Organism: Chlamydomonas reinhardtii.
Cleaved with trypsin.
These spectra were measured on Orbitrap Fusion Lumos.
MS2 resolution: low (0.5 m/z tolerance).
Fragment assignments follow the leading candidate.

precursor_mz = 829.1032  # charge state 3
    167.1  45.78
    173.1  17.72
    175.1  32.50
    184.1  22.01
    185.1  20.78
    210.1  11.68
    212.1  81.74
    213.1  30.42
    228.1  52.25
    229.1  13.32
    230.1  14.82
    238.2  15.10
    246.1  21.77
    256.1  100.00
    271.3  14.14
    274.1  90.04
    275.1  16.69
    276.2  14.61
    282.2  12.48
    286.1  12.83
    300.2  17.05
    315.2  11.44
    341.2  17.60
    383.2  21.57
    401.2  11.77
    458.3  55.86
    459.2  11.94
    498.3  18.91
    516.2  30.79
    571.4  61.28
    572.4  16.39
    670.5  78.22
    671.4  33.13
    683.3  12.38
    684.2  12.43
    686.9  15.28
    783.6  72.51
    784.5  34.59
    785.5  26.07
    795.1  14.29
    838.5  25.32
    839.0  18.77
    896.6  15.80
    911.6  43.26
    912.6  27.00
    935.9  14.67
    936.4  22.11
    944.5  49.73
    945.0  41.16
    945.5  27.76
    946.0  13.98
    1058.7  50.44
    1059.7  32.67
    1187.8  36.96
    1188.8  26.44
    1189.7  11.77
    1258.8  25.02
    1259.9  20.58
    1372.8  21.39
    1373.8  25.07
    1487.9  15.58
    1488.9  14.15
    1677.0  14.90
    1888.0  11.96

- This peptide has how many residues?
  Its length is 23 residues.

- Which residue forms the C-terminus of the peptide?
  Arginine (R).

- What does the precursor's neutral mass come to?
  The calculation (m/z − 1.00728) × 3 returns 2484.288 Da.

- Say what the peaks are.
  173.1 b2, 175.1 y1, 230.1 y4++, 246.1 a3, 271.3 y2-NH3, 274.1 b3, 286.1 y5++, 401.2 y3, 458.3 y4, 459.2 y4 13C, 571.4 y5, 572.4 y5 13C, 670.5 y6, 671.4 y6 13C, 686.9 y12++, 783.6 y7, 784.5 y7 13C, 795.1 y14++, 838.5 y15++, 911.6 y8, 912.6 y8 13C, 944.5 y17++, 1058.7 y9, 1059.7 y9 13C, 1187.8 y10, 1188.8 y10 13C, 1258.8 y11, 1259.9 y11 13C, 1372.8 y12, 1487.9 y13, 1488.9 y13 13C, 1888.0 y17

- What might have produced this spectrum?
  {"DGTLPNPDSTDNAEFKIVLGLIR": "99%"}

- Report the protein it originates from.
  Adenosylhomocysteinase (CHLRE_03g204250v5, A8IXE0), residues 159 to 181.

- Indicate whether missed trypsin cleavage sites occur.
  It contains 1, located after K16.